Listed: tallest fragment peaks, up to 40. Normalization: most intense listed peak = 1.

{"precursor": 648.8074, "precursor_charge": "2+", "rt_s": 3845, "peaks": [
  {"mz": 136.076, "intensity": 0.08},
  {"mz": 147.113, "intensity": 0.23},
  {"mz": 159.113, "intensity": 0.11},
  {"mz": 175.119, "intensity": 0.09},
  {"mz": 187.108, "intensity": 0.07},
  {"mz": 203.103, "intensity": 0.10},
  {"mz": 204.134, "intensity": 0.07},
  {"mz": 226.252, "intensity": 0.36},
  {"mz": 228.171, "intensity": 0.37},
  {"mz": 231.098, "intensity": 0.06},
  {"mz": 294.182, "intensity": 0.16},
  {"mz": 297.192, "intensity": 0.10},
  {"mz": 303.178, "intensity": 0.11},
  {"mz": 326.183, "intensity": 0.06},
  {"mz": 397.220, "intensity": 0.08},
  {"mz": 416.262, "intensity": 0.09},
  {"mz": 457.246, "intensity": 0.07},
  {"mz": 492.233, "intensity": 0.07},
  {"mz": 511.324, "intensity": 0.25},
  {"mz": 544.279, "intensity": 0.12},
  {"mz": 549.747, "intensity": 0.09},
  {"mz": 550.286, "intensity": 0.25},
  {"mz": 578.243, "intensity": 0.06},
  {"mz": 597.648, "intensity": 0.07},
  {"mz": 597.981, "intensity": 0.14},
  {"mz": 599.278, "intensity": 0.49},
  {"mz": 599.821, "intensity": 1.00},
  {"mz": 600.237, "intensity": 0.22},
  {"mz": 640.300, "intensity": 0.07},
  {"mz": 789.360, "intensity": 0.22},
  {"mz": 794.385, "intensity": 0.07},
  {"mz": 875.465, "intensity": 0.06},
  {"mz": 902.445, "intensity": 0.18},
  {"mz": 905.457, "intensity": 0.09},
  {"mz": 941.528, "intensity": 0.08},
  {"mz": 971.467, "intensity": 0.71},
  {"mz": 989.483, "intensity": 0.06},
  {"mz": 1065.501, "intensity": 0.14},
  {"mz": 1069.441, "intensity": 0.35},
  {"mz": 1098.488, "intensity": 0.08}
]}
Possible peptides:
- VKS(ph)INMSYFK - 99%
Modified residues: phosphorylation on S3
Theoretical neutral mass: 1295.5985 Da
Matched intensity: 63%
Bonds covered: 8 of 9
Precursor neutral mass: 1295.600 Da
Stretches of unproven order: N5-M6
Fragment matches: {"136.076": "immonium Y", "147.113": "y1", "228.171": "b2", "294.182": "y2", "297.192": "b3-H3PO4", "457.246": "y3", "544.279": "y4", "550.286": "y9-H3PO4++", "599.278": "y9++", "599.821": "precursor-H3PO4++", "640.300": "precursor-NH3++", "789.360": "y6", "902.445": "y7", "905.457": "b8-H3PO4", "971.467": "y8-H3PO4", "1069.441": "y8"}

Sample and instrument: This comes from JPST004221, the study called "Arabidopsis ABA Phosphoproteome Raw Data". The sample originates from Arabidopsis thaliana. Sample conditions: strain: Col-0; genotype: wild type; material: shoot; treatment: abscisic acid (ABA); dose: 50 µM; time: 90 min; extract: phosphopeptide enrichment (HAMMOC). Proteins were subjected to digestion with trypsin. Recorded with HCD fragmentation (instrument: Q Exactive).